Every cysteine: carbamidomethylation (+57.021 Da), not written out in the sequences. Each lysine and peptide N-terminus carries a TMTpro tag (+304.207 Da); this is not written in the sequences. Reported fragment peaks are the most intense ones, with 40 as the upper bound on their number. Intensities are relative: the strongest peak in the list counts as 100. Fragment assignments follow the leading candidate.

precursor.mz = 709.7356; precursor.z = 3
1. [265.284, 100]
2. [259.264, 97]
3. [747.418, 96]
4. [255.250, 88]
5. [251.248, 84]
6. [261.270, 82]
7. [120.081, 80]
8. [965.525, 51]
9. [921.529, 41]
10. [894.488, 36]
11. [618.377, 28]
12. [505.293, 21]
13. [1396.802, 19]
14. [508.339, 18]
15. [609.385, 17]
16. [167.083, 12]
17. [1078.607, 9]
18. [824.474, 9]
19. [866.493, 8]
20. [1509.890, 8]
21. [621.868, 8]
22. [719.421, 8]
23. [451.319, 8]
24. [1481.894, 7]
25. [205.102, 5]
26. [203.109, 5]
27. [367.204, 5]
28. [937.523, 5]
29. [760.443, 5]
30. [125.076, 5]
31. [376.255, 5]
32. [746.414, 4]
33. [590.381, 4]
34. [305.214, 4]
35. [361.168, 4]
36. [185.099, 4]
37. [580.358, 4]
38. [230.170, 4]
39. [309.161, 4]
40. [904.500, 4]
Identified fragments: y(1) +K (451.319); y(2) +G (508.339); y(3) +T (609.385); y(5) +NT (824.474); y(6) +P (921.529); b(1) +A (376.255); b(2) +E (505.293); b(3) +L (618.377); b(4) +E (747.418); b(5) +F (894.488); b(6) +A (965.525); b(7) +I (1078.607); y(6)-NH3 (904.500); y(11)-H2O++ (746.414); a(3) (590.381); a(4) (719.421); a(5) (866.493); a(6) (937.523); immonium F (120.081); cleaved tag (305.214)
Proposed peptide: AELEFAIQPNTTGK - almost certain, 99%
Modifications: only the fixed ones | Molecular formula: C83[13C]14H157N19[15N]4O29 | Precursor mass error: -0.9 ppm | Explained intensity: 45% | Bonds covered: 12 of 13 | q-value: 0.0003 | Measured neutral mass: 2126.185 Da | Specificity: one end was not made by the enzyme

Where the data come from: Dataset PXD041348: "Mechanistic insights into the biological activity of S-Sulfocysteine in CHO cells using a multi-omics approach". In terms of species, the sample is from Cricetulus griseus. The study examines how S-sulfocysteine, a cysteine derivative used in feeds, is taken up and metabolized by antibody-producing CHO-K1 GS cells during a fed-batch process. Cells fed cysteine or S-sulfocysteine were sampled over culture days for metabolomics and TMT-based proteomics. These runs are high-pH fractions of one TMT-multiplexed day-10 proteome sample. The sample: run type: fraction series; strain: CHO-K1 GS; material: cells; extract: tryptic peptides, high pH reversed-phase fraction; fraction: fraction 3. Cleaved with trypsin. MS instrument: timsTOF Pro.